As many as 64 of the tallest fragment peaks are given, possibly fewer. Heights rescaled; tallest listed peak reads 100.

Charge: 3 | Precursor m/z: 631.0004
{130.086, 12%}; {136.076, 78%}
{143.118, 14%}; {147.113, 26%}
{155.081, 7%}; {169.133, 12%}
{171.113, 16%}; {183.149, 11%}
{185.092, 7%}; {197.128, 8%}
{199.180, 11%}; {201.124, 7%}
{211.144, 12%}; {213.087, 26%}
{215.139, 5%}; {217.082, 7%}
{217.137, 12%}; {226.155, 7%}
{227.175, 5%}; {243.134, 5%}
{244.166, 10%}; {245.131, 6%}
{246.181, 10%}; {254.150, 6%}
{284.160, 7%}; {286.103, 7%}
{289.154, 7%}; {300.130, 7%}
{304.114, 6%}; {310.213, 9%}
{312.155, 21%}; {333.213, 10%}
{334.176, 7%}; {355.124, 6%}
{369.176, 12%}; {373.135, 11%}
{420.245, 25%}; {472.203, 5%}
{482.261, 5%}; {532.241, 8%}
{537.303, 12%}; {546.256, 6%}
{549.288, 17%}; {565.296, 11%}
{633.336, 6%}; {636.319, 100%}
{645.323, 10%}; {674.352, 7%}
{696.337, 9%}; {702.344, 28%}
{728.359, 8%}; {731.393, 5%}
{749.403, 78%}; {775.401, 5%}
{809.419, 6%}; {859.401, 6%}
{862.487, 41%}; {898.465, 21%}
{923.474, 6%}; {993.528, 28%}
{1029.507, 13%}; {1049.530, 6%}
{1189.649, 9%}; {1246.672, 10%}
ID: VAYPDVGPVMLLSESSVK - very high
Modified residues: none
Calculated mass: 1889.9809 Da
Mass error: -0.8 ppm
Source protein: MOSC domain-containing protein (marc1, A0A8C4NRI8)
Protein positions: 198-215
Taxon: Dicentrarchus labrax
Ions assigned:
y1-NH3 130.086
immonium Y 136.076
a2 143.118
y1 147.113
internal-GP 155.081
internal-PV-CO 169.133
b2 171.113
internal-PD-CO 185.092
internal-PV 197.128
internal-LL-CO 199.180
internal-LS 201.124
internal-PD 213.087
internal-SE 217.082
internal-ML-CO 217.137
internal-LL 227.175
internal-ML 245.131
y2 246.181
internal-VGP 254.150
internal-SES-H2O 286.103
internal-SES 304.114
internal-PDV 312.155
y3 333.213
b3 334.176
internal-PDVG 369.176
y4 420.245
b5 546.256
y5 549.288
internal-PDVGPV 565.296
y6 636.319
b6 645.323
a7 674.352
b7 702.344
y7-H2O 731.393
y7 749.403
y8 862.487
b9 898.465
y9 993.528
b10 1029.507
y11 1189.649
y12 1246.672

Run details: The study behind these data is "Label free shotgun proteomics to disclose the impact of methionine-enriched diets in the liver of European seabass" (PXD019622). organism=Dicentrarchus labrax. Conditions of this sample: material: liver; time: 85 days of feeding. Proteolysis was carried out with trypsin. Acquisition was done on Q Exactive.